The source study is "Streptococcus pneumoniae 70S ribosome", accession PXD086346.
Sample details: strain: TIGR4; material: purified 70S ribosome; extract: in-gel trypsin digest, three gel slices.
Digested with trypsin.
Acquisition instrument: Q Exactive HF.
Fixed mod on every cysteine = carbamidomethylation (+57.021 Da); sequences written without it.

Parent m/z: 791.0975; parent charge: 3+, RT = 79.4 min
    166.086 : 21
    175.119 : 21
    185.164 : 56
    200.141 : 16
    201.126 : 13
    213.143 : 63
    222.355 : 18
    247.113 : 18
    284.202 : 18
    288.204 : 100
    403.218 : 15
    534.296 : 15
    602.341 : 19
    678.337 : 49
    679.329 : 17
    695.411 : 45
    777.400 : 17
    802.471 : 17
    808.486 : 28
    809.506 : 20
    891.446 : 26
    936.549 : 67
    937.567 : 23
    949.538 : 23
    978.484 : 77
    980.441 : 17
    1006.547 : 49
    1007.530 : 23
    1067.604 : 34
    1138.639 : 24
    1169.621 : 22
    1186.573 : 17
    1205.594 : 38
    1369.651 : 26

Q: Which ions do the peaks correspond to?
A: 175.12 is y1 +R, 288.20 is y2 +I, 678.34 is y6, 777.40 is y7 +V, 891.45 is y8 +N, 978.48 is y9 +S, 1205.59 is y11 +NL, 201.13 is b2 +VT, 695.41 is b7, 808.49 is b8 +I, 936.55 is b9 +Q, 1067.60 is b10 +M, 534.30 is b10^2

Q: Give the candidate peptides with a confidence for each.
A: VTRPALGIQMVNLSNVSTSDIR
Confidence in the match: 0.99
Other possibilities: none

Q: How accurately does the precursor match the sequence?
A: Using the theoretical m/z of 791.0969, one obtains an error of +0.7 ppm.

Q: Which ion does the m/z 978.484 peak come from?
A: m/z 978.484 is identified as y9, representing the last 9 residues (SNVSTSDIR), charge 1+.

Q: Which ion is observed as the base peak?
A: The m/z 288.204 peak is y2, meaning the last 2 residues (IR), charge 1+.

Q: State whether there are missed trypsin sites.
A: No.